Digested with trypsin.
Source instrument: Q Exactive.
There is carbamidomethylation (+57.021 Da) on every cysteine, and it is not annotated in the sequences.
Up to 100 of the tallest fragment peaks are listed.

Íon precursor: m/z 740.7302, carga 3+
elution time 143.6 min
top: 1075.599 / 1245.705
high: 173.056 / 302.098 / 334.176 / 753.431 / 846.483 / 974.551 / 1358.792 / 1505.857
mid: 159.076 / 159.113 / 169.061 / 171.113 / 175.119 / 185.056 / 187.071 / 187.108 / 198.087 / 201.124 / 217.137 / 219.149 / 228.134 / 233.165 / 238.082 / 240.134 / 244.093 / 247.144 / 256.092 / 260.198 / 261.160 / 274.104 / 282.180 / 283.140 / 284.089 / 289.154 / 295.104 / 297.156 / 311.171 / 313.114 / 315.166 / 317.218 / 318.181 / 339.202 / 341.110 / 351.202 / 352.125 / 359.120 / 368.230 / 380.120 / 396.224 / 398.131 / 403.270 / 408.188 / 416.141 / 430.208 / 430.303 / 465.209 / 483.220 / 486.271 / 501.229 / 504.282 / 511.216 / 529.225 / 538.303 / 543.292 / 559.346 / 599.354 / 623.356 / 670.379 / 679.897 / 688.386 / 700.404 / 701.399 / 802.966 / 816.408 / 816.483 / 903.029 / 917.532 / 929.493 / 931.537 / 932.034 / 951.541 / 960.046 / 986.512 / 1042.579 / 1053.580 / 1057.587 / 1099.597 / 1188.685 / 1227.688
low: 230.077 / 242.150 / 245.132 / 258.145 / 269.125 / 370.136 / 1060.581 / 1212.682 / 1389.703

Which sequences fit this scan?
N[Deamidated]GEGGLSVFLGLTGTKEELGLK
Match confidence: secure

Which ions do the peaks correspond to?
159.076: int TG
159.113: y_3²⁺
169.061: int GE-H2O
171.113: int GL
173.056: b_2
187.071: int GE
187.108: int SV
201.124: int LS
219.149: int VF-CO
228.134: int GGL
233.165: int FL-CO
240.134: int KE-H2O
244.093: int GEG
247.144: int VF
258.145: int KE
260.198: y_2
261.160: int FL
274.104: a_3
284.089: b_3-H2O
302.098: b_3
315.166: int GGLS
317.218: y_3
318.181: int FLG
334.176: int SVF
341.110: b_4-H2O
359.120: b_4
398.131: b_5-H2O
416.141: b_5
430.303: y_4
501.229: a_6
511.216: b_6-H2O
529.225: b_6
538.303: y_10²⁺
559.346: y_5
623.356: y_12²⁺
670.379: y_6-H2O
679.897: y_13²⁺
688.386: y_6
753.431: y_14²⁺
802.966: y_15²⁺
816.483: y_7
846.483: y_16²⁺
903.029: y_17²⁺
917.532: y_8
931.537: y_18²⁺
932.034: y_18²⁺ 13C
951.541: y_19-NH3²⁺
960.046: y_19²⁺
974.551: y_9
1057.587: y_10-H2O
1075.599: y_10
1188.685: y_11
1227.688: y_12-H2O
1245.705: y_12
1358.792: y_13
1505.857: y_14

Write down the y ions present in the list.
y2, y3, y4, y5, y6, y7, y8, y9, y10, y11, y12, y13, y14, y15, y16, y17, y18 and y19.

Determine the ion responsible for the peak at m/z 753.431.
m/z 753.431 is labelled y_14²⁺, which refers to the last 14 residues (FLGLTGTKEELGLK), charge 2+.

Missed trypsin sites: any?
After K16; 1 in total.

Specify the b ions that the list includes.
b2, b3, b4, b5 and b6.